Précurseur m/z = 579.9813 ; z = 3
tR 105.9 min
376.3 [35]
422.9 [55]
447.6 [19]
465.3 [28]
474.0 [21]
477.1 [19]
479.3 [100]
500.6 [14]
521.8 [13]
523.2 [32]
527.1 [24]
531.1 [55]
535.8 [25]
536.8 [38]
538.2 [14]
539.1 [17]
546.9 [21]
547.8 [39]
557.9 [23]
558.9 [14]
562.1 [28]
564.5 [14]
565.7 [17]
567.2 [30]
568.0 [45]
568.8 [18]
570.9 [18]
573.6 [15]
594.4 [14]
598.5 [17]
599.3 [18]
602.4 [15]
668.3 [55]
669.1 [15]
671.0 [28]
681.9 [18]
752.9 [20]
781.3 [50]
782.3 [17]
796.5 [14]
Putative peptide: [TMT6plex]-HTVYNIITNFMR (fairly confident)
PTMs: a TMT 6/10/11-plex tag on the N-terminus | Elemental formula: C76[13C]4H125N20[15N]O20S | Monoisotopic mass: 1736.9235 Da | Matched intensity: 33% | Bonds covered: 3 of 11 | Source protein: MMS19 nucleotide excision repair protein homolog (MMS19, Q96T76) | Location: 149-160 | Species: Homo sapiens | Neutral mass: 1736.922 Da | Residues the ladder does not order: H1-N5, T8-R12
Interpreted peaks:
422.9 b5(2+)
447.6 y7(2+)
479.3 b6(2+)
535.8 b7(2+)
567.2 y4 or b3
668.3 y5
669.1 y5 M+1
781.3 y6

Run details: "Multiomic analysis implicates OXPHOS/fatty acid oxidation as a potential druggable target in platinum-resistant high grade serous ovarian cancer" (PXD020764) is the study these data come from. This sample is of Homo sapiens origin. Cell lysates digested, acetyl-lysine peptides enriched with an antibody, TMT-10plex labelled with a pooled bridge channel, analysed by LC-MS/MS on an Orbitrap Fusion. Conditions of this sample: material: cells; health: high grade serous ovarian cancer; extract: acetyl-lysine peptide enrichment (acetylome); multiplexed conditions: cell line pairs (platinum-sensitive and resistant), carboplatin 8 h, 24 h or vehicle, plus bridge channel. Proteolysis was carried out with trypsin. Instrument: Orbitrap Fusion (fragmentation by CID). Fragment masses are of low resolution, good to about 0.5 m/z.